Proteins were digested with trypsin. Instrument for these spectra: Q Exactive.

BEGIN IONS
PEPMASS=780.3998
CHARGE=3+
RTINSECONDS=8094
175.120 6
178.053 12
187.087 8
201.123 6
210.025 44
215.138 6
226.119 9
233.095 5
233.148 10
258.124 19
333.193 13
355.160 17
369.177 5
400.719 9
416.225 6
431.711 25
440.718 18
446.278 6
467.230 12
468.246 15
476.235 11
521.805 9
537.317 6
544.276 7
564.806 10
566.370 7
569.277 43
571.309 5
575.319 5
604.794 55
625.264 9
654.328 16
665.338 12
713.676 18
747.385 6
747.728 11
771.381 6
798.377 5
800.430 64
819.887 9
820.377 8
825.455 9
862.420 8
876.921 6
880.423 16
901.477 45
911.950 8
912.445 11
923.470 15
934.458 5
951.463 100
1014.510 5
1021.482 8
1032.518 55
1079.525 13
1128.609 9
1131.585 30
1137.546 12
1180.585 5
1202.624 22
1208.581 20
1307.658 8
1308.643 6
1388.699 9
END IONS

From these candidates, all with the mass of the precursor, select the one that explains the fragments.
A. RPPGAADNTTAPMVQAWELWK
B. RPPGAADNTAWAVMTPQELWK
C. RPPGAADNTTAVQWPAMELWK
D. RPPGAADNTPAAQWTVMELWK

RPPGAADNTAWAVMTPQELWK, listed as B. How many b and y ions match? 6 for A, 21 for B, 6 for C and 6 for D.

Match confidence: probable
Peak assignments:
226.119	internal-PQ
233.095	internal-MT
258.124	internal-AW
333.193	y2
355.160	internal-PQE
400.719	y6++
431.711	b9-H2O++
440.718	b9++
446.278	y3
467.230	b10-H2O++
468.246	internal-PQEL
476.235	b10++
569.277	b11++
575.319	y4
604.794	b12++
654.328	b13++
665.338	b7
800.430	y6
862.420	b9-H2O
880.423	b9
901.477	y7
923.470	a10
951.463	b10
1014.510	y8-H2O
1032.518	y8
1131.585	y9
1137.546	b11
1180.585	a12
1202.624	y10
1208.581	b12
1307.658	b13
1388.699	y11